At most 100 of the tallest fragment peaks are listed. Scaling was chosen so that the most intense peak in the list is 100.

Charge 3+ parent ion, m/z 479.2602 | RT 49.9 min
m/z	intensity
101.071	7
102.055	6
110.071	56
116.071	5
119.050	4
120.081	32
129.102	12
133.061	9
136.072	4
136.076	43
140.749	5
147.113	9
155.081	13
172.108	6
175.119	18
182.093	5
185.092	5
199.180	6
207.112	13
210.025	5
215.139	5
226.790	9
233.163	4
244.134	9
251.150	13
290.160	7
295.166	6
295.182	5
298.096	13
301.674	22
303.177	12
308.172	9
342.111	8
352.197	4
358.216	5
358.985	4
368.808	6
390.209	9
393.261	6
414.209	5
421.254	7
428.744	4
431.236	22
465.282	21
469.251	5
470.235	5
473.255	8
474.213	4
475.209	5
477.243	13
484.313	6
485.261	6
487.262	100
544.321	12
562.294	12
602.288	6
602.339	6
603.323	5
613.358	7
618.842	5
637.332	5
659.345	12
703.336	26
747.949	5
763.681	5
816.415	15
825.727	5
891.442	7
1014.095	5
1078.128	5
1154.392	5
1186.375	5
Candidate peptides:
1) QALGLHLTDPSQR, 0.99
Modifications: none
Formula: C61H102N20O20
Calculated mass: 1434.7579 Da
Error: +0.6 ppm
Backbone bonds with an ion: 10 of 12
Marked peaks: y(1) (175.119); y(2) (303.177); y(3) (390.209); y(4) (487.262); y(4)++ (244.134); y(5) (602.288); y(6) (703.336); y(7) (816.415); y(8)++ (477.243); y(10)++ (562.294); y(11)++ (618.842); y(4)-H2O (469.251); y(4)-NH3 (470.235); b(2)-H2O (182.093); b(4)-H2O (352.197); b(5)-H2O (465.282); b(6)-H2O (602.339); b(6)-NH3 (603.323); b(6)-H2O++ (301.674); b(7)-H2O++ (358.216); a(1) (101.071); a(2) (172.108); p-H2O+++ (473.255); int. PS (185.092); int. LT (215.139); int. LH (251.150); int. GLH (308.172); int. LGLH (421.254); imm. H (110.071)

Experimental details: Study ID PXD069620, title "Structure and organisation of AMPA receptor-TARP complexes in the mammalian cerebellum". In terms of species, the sample is from Sus scrofa domesticus. Native AMPA receptor complexes were purified from pig cerebellar synaptosomes with a GluA4-selective nanobody and analysed by label-free semi-quantitative proteomics to define core subunit and auxiliary subunit (TARP) composition. Triplicate purifications compared digitonin solubilisation, solubilisation with LMNG, and digitonin solubilisation after immunodepletion of GluA2. Sample details: material: cerebellar synaptosome AMPA receptor complexes; treatment: GluA4 nanobody (Nb74) pull-down. The proteins had been digested by trypsin. Note that the data were acquired on Q Exactive Plus with HCD fragmentation.